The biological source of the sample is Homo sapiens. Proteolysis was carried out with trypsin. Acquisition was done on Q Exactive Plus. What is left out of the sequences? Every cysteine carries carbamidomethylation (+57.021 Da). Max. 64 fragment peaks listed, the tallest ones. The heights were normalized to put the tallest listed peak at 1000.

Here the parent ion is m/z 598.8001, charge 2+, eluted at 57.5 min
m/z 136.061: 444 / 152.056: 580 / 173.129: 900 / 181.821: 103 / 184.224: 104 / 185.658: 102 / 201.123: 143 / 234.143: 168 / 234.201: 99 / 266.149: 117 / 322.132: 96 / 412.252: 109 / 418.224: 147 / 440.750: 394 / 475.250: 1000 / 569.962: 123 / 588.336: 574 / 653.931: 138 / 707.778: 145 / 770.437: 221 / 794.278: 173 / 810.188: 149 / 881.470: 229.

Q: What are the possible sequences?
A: SLQS(ph)LLGPSSK
Certainty: very strong, 99%

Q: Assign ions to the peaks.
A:
a2+ 173.129
b2+ 201.123
y2+ 234.143
y4+ 418.224
y5+ 475.250
y6+ 588.336
y8-H3PO4+ 770.437

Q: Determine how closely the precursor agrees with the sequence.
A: The calculated m/z is 598.7998, so the error is +0.6 ppm.

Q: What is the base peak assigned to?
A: The signal at m/z 475.250 corresponds to y5+, namely the last 5 residues (GPSSK), charge 1+.